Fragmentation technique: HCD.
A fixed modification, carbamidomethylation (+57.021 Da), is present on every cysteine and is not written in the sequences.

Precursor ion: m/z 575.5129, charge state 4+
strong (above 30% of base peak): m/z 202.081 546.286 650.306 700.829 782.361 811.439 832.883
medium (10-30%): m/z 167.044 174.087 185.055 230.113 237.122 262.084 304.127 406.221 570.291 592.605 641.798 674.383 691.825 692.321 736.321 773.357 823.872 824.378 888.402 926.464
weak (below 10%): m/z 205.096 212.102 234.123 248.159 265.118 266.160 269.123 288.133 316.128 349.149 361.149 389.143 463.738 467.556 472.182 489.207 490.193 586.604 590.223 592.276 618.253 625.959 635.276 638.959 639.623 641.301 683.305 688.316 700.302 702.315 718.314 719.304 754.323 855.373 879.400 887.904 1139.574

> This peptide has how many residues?
It has 20 residues.

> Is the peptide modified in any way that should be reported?
No, nothing to report.

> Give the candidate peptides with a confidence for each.
SNFGTQTYTCNVDHKPSNTK
Certainty: high

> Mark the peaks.
- a2, 174.087
- b2-NH3, 185.055
- b2, 202.081
- int FG, 205.096
- int TQ-H2O, 212.102
- int TQ, 230.113
- int TY-CO, 237.122
- y2, 248.159
- int TC, 262.084
- int TY, 265.118
- int HK, 266.160
- b3, 349.149
- b4-NH3, 389.143
- y7 2+, 406.221
- y8 2+, 463.738
- y12 3+, 467.556
- b5-H2O, 489.207
- b5-NH3, 490.193
- y5, 546.286
- y10 2+, 570.291
- b6-NH3, 618.253
- b6, 635.276
- y11-H2O 2+, 641.301
- y11-NH3 2+, 641.798
- y11 2+, 650.306
- y6, 674.383
- y12-H2O 2+, 691.825
- y12-NH3 2+, 692.321
- y12 2+, 700.829
- b19 3+, 718.314
- b7, 736.321
- y13-H2O 2+, 773.357
- y13 2+, 782.361
- y7, 811.439
- y14-H2O 2+, 823.872
- y14-NH3 2+, 824.378
- y14 2+, 832.883
- y15-H2O 2+, 887.904
- y15-NH3 2+, 888.402
- y8, 926.464
- y10, 1139.574

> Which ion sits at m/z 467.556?
m/z 467.556 corresponds to y12 3+, i.e. the last 12 residues (TCNVDHKPSNTK), charge 3+.

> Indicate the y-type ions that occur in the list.
y2, y5, y6, y7, y8, y10, y11, y12, y13 and y14.

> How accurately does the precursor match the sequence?
The theoretical value, m/z 575.5157, yields a relative error of -4.8 ppm.

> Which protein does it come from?
Immunoglobulin heavy constant gamma 2 (IGHG2, P01859), residues 74 to 93.